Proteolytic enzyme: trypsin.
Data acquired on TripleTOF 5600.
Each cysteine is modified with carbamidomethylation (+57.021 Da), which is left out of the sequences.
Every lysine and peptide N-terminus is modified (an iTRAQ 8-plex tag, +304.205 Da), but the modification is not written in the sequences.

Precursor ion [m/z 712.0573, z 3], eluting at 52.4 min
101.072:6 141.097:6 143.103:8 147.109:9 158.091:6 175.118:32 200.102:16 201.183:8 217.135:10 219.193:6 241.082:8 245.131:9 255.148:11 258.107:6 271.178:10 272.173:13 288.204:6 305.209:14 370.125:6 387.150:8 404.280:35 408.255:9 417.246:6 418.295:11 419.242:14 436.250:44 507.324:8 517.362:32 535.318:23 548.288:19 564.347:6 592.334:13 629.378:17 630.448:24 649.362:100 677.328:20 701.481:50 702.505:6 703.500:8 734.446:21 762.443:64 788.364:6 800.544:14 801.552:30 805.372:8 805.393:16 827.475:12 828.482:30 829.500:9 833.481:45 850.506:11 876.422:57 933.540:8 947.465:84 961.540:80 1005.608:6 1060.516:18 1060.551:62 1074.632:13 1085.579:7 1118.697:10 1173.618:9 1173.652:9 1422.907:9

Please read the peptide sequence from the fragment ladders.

Precursor record: m/z 712.0573 | charge 3+ | neutral mass 2133.150 Da.

y ladder as read from the C-terminus, with water plus a proton (19.018) as the base:
y1 175.118: +156.100 = R
y2 288.204: +113.086 = L/I
y3 419.242: +131.038 = M
y4 548.288: +129.046 = E
y5 677.328: +129.040 = E
y6 805.393: +128.065 = Q
y7 876.422: +71.029 = A
y8 947.465: +71.043 = A
y9 1060.551: +113.086 = L/I
y10 1173.618: +113.067 = L/I
What remains between the final y ion and the whole peptide (MH+)? 960.54 = unidentified residues

We read the b series from the N-terminus, starting from a proton (1.007):
b1 436.250: +435.243 = M with the terminal +304.21
b2 535.318: +99.068 = V
b3 592.334: +57.016 = G
b4 649.362: +57.028 = G
b5 762.443: +113.081 = L/I
b6 833.481: +71.038 = A
b7 961.540: +128.059 = Q
b8 1074.632: +113.092 = L/I

MVGGIAQIIAAQEEMLR, calculated mass 2133.159 Da, is the peptide that was matched. The ladders do not distinguish L from I.

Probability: 0.99
Ion assignments:
175.118  y1 +R
288.204  y2 +L
419.242  y3 +M
548.288  y4 +E
677.328  y5 +E
805.393  y6 +Q
876.422  y7 +A
947.465  y8 +A
1060.551  y9 +I
1173.618  y10 +I
436.250  b1 +M
535.318  b2 +V
592.334  b3 +G
649.362  b4 +G
762.443  b5 +I
833.481  b6 +A
961.540  b7 +Q
1074.632  b8 +I
158.091  y1-NH3
271.178  y2-NH3
788.364  y6-NH3
408.255  a1
507.324  a2
564.347  a3
734.446  a5
933.540  a7
200.102  int(AQ)
217.135  int(ML-CO)
245.131  int(ML)
258.107  int(QE)
387.150  int(QEE)
101.072  immonium Q
305.209  tag ion
Probably mixed in: VLLAVFVEQPTPFLPR (3+), giving y2 272.173, b2 517.362, y5 629.378, b3 630.448, b4 701.481, y7 827.475